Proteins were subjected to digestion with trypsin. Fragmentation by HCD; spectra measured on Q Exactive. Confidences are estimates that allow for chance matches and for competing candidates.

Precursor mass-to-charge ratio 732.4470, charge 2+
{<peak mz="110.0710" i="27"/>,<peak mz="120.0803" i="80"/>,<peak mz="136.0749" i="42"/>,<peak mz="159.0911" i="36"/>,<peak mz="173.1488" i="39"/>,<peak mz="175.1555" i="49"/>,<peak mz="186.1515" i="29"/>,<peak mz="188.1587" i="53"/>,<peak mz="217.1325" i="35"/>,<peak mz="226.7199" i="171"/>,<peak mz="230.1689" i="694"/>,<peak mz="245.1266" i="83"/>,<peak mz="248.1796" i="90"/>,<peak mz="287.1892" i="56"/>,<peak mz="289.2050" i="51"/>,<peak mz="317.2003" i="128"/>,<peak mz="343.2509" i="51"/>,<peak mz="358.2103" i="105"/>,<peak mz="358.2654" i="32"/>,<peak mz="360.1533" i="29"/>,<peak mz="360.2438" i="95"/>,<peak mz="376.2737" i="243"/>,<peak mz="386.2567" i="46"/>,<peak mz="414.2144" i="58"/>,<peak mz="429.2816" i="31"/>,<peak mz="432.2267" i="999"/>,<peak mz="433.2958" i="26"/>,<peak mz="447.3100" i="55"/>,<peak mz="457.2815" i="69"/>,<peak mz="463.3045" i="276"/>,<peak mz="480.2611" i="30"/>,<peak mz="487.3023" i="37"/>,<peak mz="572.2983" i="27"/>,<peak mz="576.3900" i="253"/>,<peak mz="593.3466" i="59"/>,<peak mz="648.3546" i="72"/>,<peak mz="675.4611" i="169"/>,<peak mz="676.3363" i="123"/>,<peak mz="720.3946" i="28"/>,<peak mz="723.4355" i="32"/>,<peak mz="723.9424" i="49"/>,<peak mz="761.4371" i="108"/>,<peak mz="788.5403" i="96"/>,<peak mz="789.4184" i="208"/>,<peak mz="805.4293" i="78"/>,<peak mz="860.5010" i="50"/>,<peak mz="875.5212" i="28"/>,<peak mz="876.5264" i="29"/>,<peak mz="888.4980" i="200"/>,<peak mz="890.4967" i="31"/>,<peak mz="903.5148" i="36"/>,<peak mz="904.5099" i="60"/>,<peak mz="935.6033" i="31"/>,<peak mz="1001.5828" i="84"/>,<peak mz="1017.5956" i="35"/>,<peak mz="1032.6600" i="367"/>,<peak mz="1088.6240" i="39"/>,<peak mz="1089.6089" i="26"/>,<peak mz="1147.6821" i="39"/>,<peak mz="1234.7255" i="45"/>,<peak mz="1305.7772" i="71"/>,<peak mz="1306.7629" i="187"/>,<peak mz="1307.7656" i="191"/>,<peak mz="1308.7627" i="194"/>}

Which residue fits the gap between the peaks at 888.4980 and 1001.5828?
They sit 113.0848 apart, and that matches leucine or isoleucine (L/I) (residue mass 113.0841).

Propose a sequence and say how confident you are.
(tmt)-SDPFLVISK(tmt)
Probability correct: 0.99
Other contenders: nothing close

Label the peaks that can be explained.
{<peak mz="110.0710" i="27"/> none,<peak mz="120.0803" i="80"/> imm(F),<peak mz="136.0749" i="42"/> none,<peak mz="159.0911" i="36"/> none,<peak mz="173.1488" i="39"/> none,<peak mz="175.1555" i="49"/> none,<peak mz="186.1515" i="29"/> none,<peak mz="188.1587" i="53"/> none,<peak mz="217.1325" i="35"/> int. PF-CO,<peak mz="226.7199" i="171"/> none,<peak mz="230.1689" i="694"/> intact tag,<peak mz="245.1266" i="83"/> int. PF,<peak mz="248.1796" i="90"/> none,<peak mz="287.1892" i="56"/> none,<peak mz="289.2050" i="51"/> a1,<peak mz="317.2003" i="128"/> b1,<peak mz="343.2509" i="51"/> none,<peak mz="358.2103" i="105"/> int. PFL,<peak mz="358.2654" i="32"/> y1-H2O,<peak mz="360.1533" i="29"/> int. DPF,<peak mz="360.2438" i="95"/> none,<peak mz="376.2737" i="243"/> y1,<peak mz="386.2567" i="46"/> y5-NH3^2+,<peak mz="414.2144" i="58"/> b2-H2O,<peak mz="429.2816" i="31"/> none,<peak mz="432.2267" i="999"/> b2,<peak mz="433.2958" i="26"/> none,<peak mz="447.3100" i="55"/> none,<peak mz="457.2815" i="69"/> int. PFLV,<peak mz="463.3045" i="276"/> y2,<peak mz="480.2611" i="30"/> none,<peak mz="487.3023" i="37"/> none,<peak mz="572.2983" i="27"/> none,<peak mz="576.3900" i="253"/> y3,<peak mz="593.3466" i="59"/> none,<peak mz="648.3546" i="72"/> none,<peak mz="675.4611" i="169"/> y4,<peak mz="676.3363" i="123"/> none,<peak mz="720.3946" i="28"/> none,<peak mz="723.4355" i="32"/> precursor-H2O^2+,<peak mz="723.9424" i="49"/> precursor-H2O^2+ iso1,<peak mz="761.4371" i="108"/> none,<peak mz="788.5403" i="96"/> y5,<peak mz="789.4184" i="208"/> none,<peak mz="805.4293" i="78"/> none,<peak mz="860.5010" i="50"/> a6,<peak mz="875.5212" i="28"/> none,<peak mz="876.5264" i="29"/> none,<peak mz="888.4980" i="200"/> b6,<peak mz="890.4967" i="31"/> none,<peak mz="903.5148" i="36"/> none,<peak mz="904.5099" i="60"/> none,<peak mz="935.6033" i="31"/> y6,<peak mz="1001.5828" i="84"/> b7,<peak mz="1017.5956" i="35"/> none,<peak mz="1032.6600" i="367"/> y7,<peak mz="1088.6240" i="39"/> b8,<peak mz="1089.6089" i="26"/> none,<peak mz="1147.6821" i="39"/> y8,<peak mz="1234.7255" i="45"/> none,<peak mz="1305.7772" i="71"/> none,<peak mz="1306.7629" i="187"/> none,<peak mz="1307.7656" i="191"/> none,<peak mz="1308.7627" i="194"/> none}

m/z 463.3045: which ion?
The peak at m/z 463.3045 is y2: the last 2 residues (SK), charge 1+.